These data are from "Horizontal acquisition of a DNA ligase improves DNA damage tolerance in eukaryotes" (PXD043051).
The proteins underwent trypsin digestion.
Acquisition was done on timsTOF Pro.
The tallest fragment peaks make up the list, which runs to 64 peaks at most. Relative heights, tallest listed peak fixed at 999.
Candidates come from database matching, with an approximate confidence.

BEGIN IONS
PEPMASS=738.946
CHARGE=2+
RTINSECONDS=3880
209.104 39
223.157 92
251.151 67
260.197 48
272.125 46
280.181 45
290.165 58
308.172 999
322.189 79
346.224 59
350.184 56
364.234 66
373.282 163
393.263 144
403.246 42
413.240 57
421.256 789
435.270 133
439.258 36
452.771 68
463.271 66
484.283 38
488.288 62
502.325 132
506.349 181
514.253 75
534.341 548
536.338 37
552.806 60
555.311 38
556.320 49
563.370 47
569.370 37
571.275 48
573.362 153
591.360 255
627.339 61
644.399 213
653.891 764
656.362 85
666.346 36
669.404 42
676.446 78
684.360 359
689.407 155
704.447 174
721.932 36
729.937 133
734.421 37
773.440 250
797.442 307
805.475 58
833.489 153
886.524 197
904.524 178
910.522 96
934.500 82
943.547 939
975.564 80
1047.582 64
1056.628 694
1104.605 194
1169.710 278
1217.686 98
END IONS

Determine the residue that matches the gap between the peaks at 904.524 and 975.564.
Difference 71.040, in line with alanine (A) (residue mass 71.037).

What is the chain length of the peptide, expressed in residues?
14 amino acid residues.

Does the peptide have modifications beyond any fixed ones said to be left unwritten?
Modifications to report: none.

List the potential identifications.
VAHLLGIEAAELIK, probability 0.99

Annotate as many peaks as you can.
260.197 y(2); 373.282 y(3); 502.325 y(4); 573.362 y(5); 644.399 y(6); 773.440 y(7); 886.524 y(8); 943.547 y(9); 1056.628 y(10); 1169.710 y(11); 653.891 y(12)²⁺; 689.407 y(13)²⁺; 308.172 b(3); 421.256 b(4); 534.341 b(5); 591.360 b(6); 704.447 b(7); 833.489 b(8); 904.524 b(9); 452.771 b(9)²⁺; 975.564 b(10); 488.288 b(10)²⁺; 1104.605 b(11); 552.806 b(11)²⁺; 1217.686 b(12); 463.271 y(9)-H2O²⁺; 290.165 b(3)-H2O; 403.246 b(4)-H2O; 280.181 a(3); 393.263 a(4); 506.349 a(5); 563.370 a(6); 729.937 precursor-H2O²⁺; 209.104 internal AH; 223.157 internal HL-CO; 251.151 internal HL; 272.125 internal EAA; 322.189 internal AHL; 364.234 internal HLL; 413.240 internal LGIE; 435.270 internal AHLL

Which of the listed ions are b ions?
b3, b4, b5, b6, b7, b8, b9, b10, b11 and b12.

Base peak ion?
Peak at m/z 308.172, assigned b(3): the first 3 residues (VAH), charge 1+.

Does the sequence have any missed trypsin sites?
None.